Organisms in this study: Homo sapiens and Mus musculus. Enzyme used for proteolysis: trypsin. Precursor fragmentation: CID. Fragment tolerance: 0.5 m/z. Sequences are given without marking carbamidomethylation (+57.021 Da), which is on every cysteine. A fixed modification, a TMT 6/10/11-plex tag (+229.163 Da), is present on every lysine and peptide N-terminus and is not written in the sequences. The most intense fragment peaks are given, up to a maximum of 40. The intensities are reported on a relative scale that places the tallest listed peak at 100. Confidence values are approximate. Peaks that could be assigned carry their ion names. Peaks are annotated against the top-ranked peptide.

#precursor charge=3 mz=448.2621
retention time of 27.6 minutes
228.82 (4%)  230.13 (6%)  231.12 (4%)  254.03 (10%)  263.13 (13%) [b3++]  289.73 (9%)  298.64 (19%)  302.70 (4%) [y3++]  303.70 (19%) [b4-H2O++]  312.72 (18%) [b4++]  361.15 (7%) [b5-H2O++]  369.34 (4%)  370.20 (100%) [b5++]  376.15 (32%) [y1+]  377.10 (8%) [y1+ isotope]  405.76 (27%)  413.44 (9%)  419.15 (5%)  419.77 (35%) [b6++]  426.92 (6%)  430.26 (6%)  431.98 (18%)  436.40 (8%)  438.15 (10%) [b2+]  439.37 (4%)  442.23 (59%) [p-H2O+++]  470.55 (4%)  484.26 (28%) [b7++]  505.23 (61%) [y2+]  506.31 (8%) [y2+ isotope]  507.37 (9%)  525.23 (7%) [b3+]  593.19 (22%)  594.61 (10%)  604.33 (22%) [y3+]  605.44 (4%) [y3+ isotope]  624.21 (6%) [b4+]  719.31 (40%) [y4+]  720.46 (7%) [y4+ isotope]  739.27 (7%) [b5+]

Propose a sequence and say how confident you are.
AHSVDVEK
Assignment confidence: near certain